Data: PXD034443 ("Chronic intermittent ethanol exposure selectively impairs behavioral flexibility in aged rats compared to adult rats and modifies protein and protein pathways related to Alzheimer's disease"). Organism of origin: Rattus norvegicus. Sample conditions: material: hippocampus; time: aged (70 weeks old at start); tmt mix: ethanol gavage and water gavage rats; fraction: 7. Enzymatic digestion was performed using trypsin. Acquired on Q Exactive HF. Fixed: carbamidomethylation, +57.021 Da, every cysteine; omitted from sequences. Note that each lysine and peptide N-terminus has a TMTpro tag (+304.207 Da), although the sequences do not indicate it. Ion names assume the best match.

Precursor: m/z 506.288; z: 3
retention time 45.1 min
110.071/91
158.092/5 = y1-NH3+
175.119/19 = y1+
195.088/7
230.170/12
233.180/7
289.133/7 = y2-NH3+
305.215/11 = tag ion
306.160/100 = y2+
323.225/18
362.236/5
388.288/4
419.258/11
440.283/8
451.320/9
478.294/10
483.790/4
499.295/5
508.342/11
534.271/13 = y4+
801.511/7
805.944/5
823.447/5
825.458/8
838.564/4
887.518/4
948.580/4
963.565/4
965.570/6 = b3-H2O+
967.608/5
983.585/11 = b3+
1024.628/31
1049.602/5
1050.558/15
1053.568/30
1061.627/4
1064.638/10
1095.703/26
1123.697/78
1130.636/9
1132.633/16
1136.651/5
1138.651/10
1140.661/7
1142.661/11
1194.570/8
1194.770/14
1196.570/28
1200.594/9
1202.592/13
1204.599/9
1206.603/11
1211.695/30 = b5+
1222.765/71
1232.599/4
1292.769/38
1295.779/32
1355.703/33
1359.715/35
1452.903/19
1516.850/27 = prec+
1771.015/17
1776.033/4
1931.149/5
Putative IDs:
1. KMDLDMR, probability 0.95
Chemical formula: C52[13C]14H115N13[15N]4O18S2; Calculated monoisotopic mass: 1515.8399 Da; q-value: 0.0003; Measured neutral mass: 1515.842 Da; Order taken from the database: K1-D3, L4-D5